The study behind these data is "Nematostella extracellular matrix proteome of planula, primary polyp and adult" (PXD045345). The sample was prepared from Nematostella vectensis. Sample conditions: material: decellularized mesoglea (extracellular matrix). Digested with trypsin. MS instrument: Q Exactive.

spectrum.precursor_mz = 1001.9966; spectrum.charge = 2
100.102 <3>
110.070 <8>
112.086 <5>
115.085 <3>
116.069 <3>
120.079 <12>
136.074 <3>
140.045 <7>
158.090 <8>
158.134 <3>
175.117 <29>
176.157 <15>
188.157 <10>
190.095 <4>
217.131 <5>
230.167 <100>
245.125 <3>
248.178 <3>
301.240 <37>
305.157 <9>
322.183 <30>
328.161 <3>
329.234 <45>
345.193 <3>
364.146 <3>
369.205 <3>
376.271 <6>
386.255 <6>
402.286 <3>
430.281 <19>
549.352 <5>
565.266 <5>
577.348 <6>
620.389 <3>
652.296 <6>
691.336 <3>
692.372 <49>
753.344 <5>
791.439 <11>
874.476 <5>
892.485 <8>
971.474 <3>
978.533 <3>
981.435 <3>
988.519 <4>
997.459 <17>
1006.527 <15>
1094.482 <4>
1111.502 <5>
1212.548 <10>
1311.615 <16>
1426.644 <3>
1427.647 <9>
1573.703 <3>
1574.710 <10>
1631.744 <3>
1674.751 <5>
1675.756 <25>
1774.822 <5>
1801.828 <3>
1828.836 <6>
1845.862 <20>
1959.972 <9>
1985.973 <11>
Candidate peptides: {"[TMT6plex]-VTFDVTNPFTSGGEFR": "probable"}
Matched intensity: 72% | Bonds covered: 12 of 15 | Protein: Calponin-homology (CH) domain-containing protein (NEMVEDRAFT_v1g131745, A7STZ6) | Protein positions: 308-323 | Protein's organism: Nematostella vectensis | Observed mass: 2001.979 Da | Stretches of unproven order: P8-F9, G12-E14
Explained peaks: 112.086: imm R-NH3, 120.079: imm F, 158.090: y1-NH3, 175.117: y1, 217.131: int(PF-CO), 230.167: intact tag, 245.125: int(PF), 301.240: a1, 305.157: y2-NH3, 322.183: y2, 329.234: b1, 364.146: int(TFD), 402.286: a2, 430.281: b2, 549.352: a3, 565.266: y5, 577.348: b3, 652.296: y6, 692.372: b4, 753.344: y7, 791.439: b5, 874.476: b6-H2O, 892.485: b6, 978.533: a7, 988.519: b7-H2O, 997.459: y9, 1006.527: b7, 1094.482: y10-NH3, 1111.502: y10, 1212.548: y11, 1311.615: y12, 1426.644: y13, 1573.703: y14, 1674.751: y15